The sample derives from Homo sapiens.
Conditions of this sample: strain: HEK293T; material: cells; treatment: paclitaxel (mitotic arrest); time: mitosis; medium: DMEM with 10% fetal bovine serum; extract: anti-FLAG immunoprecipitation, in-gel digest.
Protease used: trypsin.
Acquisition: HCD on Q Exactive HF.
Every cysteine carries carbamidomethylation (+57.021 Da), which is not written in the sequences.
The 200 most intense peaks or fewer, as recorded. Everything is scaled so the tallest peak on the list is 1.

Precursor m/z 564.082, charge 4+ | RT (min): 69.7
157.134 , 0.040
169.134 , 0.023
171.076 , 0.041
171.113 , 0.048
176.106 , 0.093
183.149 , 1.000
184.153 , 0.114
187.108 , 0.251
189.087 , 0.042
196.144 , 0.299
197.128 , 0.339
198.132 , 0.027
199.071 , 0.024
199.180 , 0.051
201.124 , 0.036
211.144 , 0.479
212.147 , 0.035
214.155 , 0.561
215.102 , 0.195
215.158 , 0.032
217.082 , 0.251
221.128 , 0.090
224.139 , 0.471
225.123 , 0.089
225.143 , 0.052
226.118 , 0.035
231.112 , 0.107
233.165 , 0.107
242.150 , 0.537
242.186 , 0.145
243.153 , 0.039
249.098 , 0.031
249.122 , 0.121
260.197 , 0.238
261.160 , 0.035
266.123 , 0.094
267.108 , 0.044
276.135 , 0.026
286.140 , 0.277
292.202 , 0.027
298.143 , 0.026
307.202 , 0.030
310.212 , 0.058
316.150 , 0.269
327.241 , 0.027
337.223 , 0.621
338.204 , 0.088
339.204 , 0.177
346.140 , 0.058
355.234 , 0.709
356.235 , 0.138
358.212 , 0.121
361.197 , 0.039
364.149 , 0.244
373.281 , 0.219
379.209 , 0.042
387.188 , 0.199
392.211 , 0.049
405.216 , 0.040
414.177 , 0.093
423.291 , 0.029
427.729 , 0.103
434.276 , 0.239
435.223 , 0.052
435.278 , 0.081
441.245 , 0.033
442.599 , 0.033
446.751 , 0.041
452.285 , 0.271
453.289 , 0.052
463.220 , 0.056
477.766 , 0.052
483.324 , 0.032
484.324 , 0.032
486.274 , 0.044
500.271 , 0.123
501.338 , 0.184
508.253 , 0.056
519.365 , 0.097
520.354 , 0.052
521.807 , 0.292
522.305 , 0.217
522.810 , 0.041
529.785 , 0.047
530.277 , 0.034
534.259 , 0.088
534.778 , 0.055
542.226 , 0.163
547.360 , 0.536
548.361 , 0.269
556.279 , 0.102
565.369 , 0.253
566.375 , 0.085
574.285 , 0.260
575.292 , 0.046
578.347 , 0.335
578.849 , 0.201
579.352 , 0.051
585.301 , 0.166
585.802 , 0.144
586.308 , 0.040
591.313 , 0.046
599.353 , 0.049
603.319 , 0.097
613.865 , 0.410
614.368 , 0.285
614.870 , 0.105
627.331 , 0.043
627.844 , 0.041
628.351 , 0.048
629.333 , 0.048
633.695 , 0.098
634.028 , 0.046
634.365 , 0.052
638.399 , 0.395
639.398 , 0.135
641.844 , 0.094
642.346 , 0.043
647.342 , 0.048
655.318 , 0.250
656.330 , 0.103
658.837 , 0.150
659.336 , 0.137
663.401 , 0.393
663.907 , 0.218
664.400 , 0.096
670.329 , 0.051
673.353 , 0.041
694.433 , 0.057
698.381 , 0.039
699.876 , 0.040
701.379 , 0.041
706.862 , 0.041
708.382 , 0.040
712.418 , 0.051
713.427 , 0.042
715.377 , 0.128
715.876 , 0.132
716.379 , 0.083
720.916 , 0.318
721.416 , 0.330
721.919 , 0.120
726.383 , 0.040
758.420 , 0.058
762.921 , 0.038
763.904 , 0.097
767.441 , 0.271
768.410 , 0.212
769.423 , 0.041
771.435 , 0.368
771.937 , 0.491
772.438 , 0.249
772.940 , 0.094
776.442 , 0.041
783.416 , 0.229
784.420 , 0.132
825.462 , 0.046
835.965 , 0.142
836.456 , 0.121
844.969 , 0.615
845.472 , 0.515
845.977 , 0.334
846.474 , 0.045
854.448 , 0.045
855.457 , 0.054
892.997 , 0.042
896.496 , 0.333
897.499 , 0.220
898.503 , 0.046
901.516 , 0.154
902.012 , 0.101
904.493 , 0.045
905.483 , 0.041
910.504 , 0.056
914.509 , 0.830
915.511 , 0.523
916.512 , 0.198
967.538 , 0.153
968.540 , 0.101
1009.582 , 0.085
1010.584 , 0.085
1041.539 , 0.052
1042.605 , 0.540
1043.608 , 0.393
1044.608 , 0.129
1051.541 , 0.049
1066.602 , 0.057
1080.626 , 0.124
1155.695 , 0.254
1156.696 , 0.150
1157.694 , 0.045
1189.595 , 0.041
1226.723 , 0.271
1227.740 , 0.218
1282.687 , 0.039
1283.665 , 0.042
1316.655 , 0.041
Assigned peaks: 260.197 [y2 +IK] | 373.281 [y3 +L] | 501.338 [y4 +Q] | 638.399 [y5 +H] | 767.441 [y6 +E] | 914.509 [y7 +F] | 1042.605 [y8 +K] | 521.807 [y8++] | 1155.695 [y9 +L] | 578.347 [y9++] | 1226.723 [y10 +A] | 613.865 [y10++] | 663.401 [y11++ +V] | 442.599 [y11+++] | 720.916 [y12++ +D] | 771.435 [y13++ +T] | 844.969 [y14++ +F] | 901.516 [y15++ +I] | 633.695 [y16+++ +P] | 242.150 [b2 +QL] | 355.234 [b3 +I] | 452.285 [b4 +P] | 242.186 [y2-H2O] | 896.496 [y7-H2O] | 762.921 [y13-NH3++] | 835.965 [y14-H2O++] | 836.456 [y14-NH3++] | 892.997 [y15-NH3++] | 224.139 [b2-H2O] | 225.123 [b2-NH3] | 337.223 [b3-H2O] | 338.204 [b3-NH3] | 434.276 [b4-H2O] | 547.360 [b5-H2O] | 694.433 [b6-H2O] | 910.504 [b8-H2O] | 214.155 [a2] | 327.241 [a3] | 171.113 [internal VA] | 183.149 [internal IP-CO] | 187.108 [internal DV-CO] | 189.087 [internal TD-CO] | 199.071 [internal TD-H2O] | 211.144 [internal IP] | 215.102 [internal DV] | 217.082 [internal TD] | 221.128 [internal FT-CO] | 231.112 [internal FT-H2O] | 233.165 [internal IF-CO] | 249.098 [internal EH-H2O] | 249.122 [internal FT] | 261.160 [internal IF] | 266.123 [internal HQ] | 267.108 [internal EH] | 286.140 [internal DVA] | 316.150 [internal TDV] | 346.140 [internal FTD-H2O] | 358.212 [internal PIF] | 364.149 [internal FTD] | 379.209 [internal HQL] | 387.188 [internal TDVA] | 405.216 [internal KFE] | 414.177 [internal FEH] | 463.220 [internal FTDV] | 508.253 [internal EHQL] | 574.285 [internal PIFTD] | 673.353 [internal PIFTDV] | 184.153 [internal IP-CO isotope] | 212.147 [internal IP isotope] | 215.158 [a2 isotope] | 225.143 [b2-H2O isotope] | 243.153 [b2 isotope] | 356.235 [b3 isotope] | 435.278 [b4-H2O isotope] | 453.289 [b4 isotope] | 522.305 [y8++ isotope] | 522.810 [y8++ 2nd isotope] | 548.361 [b5-H2O isotope] | 575.292 [internal PIFTD isotope] | 578.849 [y9++ isotope] | 579.352 [y9++ 2nd isotope] | 614.368 [y10++ isotope] | 614.870 [y10++ 2nd isotope] | 634.028 [y16+++ isotope] | 634.365 [y16+++ 2nd isotope] | 639.398 [y5 isotope] | 663.907 [y11++ isotope] | 721.416 [y12++ isotope] | 721.919 [y12++ 2nd isotope] | 771.937 [y13++ isotope] | 772.438 [y13++ 2nd isotope] | 772.940 [y13++ 3rd isotope] | 845.472 [y14++ isotope] | 845.977 [y14++ 2nd isotope] | 846.474 [y14++ 3rd isotope] | 897.499 [y7-H2O isotope] | 898.503 [y7-H2O 2nd isotope] | 902.012 [y15++ isotope] | 915.511 [y7 isotope] | 916.512 [y7 2nd isotope] | 1043.608 [y8 isotope] | 1044.608 [y8 2nd isotope] | 1156.696 [y9 isotope] | 1157.694 [y9 2nd isotope]
Peptide: QLIPIFTDVALKFEHQLIK [confident, 99%]
Modifications: none | Bond coverage: 16 of 18 | From protein: General transcription factor 3C polypeptide 4 (GTF3C4, Q9UKN8) | Taxon: Homo sapiens